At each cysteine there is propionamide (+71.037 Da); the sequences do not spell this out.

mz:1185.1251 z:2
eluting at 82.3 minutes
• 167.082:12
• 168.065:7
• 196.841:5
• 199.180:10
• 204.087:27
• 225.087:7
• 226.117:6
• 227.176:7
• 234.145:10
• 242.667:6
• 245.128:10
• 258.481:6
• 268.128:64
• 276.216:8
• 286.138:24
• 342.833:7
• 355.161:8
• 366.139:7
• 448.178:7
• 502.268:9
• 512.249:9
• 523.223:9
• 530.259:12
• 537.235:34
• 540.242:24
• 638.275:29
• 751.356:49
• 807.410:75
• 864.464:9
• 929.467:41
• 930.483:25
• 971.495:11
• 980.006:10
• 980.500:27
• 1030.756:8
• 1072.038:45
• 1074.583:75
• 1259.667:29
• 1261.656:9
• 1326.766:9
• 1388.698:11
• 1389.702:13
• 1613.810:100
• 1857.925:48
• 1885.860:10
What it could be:
* IIPSTPFPQEGQPLILTCESK - very strong
Mods: only the fixed ones | Molecular formula: C107H173N25O33S | Calculated mass: 2368.2348 Da | Precursor error: +0.3 ppm | Bonds covered: 12 of 20 | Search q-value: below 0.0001 | Protein: Cell adhesion molecule 2 (CADM2, Q8N3J6) | Species: Homo sapiens
Annotation:
a2+	199.180
internal PQ	226.117
b2+	227.176
y2+	234.145
internal PF	245.128
internal PST-H2O	268.128
internal PST	286.138
internal PQE	355.161
internal ILTC	502.268
internal PSTPF	530.259
y4+	537.235
internal PQEGQ	540.242
y5+	638.275
y6+	751.356
y14++	807.410
y7+	864.464
y16++	929.467
y17-NH3++	971.495
y17++	980.006
y19++	1072.038
y9+	1074.583
y11+	1259.667
y12+	1388.698
y12+ iso1	1389.702
y14+	1613.810
y16+	1857.925

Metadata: The sample originates from Homo sapiens. Pathological Tau was isolated from post-mortem brain tissue of people with different tauopathies to find disease-specific molecular features. This subset compares progressive supranuclear palsy, corticobasal degeneration and Pick's disease in one brain region (Brodmann area 39). Sample details: material: brain tissue, Brodmann area 39; extract: sarkosyl-insoluble fraction; clinical group: Pick's disease. Digested with trypsin. How were the spectra acquired? On Q Exactive HF, using HCD.